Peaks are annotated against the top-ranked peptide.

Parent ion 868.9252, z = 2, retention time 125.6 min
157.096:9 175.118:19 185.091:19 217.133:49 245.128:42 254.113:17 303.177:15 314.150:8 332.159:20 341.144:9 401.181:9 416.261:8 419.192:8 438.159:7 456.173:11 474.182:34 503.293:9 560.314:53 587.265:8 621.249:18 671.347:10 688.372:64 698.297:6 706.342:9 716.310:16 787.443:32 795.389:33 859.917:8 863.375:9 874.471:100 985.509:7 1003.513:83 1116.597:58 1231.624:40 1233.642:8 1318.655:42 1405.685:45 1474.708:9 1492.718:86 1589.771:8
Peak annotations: 175.12 [y1 +R] | 303.18 [y2 +Q] | 416.26 [y3 +I] | 503.29 [y4 +S] | 560.31 [y5 +G] | 688.37 [y6 +Q] | 787.44 [y7 +V] | 874.47 [y8 +S] | 1003.51 [y9 +E] | 1116.60 [y10 +L] | 1231.62 [y11 +D] | 1318.66 [y12 +S] | 1405.69 [y13 +S] | 1492.72 [y14 +S] | 1589.77 [y15 +P] | 795.39 [y15++] | 245.13 [b2 +FP] | 332.16 [b3 +S] | 419.19 [b4 +S] | 621.25 [b6 +SD] | 863.38 [b8 +LE] | 671.35 [y6-NH3] | 985.51 [y9-H2O] | 1474.71 [y14-H2O] | 314.15 [b3-H2O] | 401.18 [b4-H2O] | 217.13 [a2] | 859.92 [precursor-H2O++] | 157.10 [internal PS-CO] | 185.09 [internal PS] | 474.18 [internal PSSSD] | 587.27 [internal PSSSDL]
Peptide: FPSSSDLESVQGSIQR
Assignment confidence: 0.99
Modifications: none
Elemental formula: C73H117N21O28
Monoisotopic mass: 1735.8377 Da
Precursor mass error: -1.1 ppm
Intensity explained: 92%
Bond coverage: 15 of 15
Observed mass: 1735.836 Da
Residues the ladder does not order: none

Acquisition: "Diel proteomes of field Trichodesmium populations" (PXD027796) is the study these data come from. The sample: organism: Trichodesmium; material: colonies of mixed morphology; setting: open ocean surface, subtropical Atlantic; extract: SDS protein extract, tryptic digest. Digest: trypsin. Instrument | Q Exactive HF.